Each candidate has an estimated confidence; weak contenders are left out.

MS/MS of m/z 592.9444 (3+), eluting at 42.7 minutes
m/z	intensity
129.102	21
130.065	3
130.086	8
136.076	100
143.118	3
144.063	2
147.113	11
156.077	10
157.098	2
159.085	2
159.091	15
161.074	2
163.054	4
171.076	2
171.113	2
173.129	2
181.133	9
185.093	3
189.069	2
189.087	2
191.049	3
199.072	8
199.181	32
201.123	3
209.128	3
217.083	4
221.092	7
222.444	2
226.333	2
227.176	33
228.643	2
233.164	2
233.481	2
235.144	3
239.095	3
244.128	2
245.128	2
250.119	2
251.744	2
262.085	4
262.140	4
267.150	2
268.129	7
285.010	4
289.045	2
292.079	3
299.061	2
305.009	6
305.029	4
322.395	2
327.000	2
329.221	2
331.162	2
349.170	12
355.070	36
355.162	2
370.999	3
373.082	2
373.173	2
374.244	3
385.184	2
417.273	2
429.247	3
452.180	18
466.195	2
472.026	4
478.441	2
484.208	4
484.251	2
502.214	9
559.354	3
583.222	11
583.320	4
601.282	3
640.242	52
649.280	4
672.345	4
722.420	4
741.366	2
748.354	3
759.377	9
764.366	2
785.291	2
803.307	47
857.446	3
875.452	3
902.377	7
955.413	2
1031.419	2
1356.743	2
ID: IIFPSTSEVYGMCSDK
Confidence: firm
Mass error: +0.2 ppm | Cleavages seen: 11 of 15
Ions assigned: y1 at 147.113, y2 at 262.140, y3 at 349.170, y4 at 452.180, y5 at 583.222, y6 at 640.242, y7 at 803.307, y8 at 902.377, y9 at 1031.419, b2 at 227.176, b3 at 374.244, b8 at 875.452, y1-H2O at 129.102, y1-NH3 at 130.086, y2-H2O at 244.128, y3-H2O at 331.162, y7-H2O at 785.291, b8-H2O at 857.446, a2 at 199.181, internal PS-CO at 157.098, internal GM-CO at 161.074, internal CS-CO at 163.054, internal ST-H2O at 171.076, internal PS at 185.093, internal GM at 189.069, internal ST at 189.087, internal CS at 191.049, internal SE-H2O at 199.072, internal SE at 217.083, internal YG at 221.092, internal FP at 245.128, internal GMC at 292.079, internal PSTS at 373.173, internal PSTSE at 502.214, internal PSTSEV at 601.282, Y immonium at 136.076

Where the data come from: Proteolysis: trypsin. Which instrument and fragmentation? Q Exactive HF and HCD.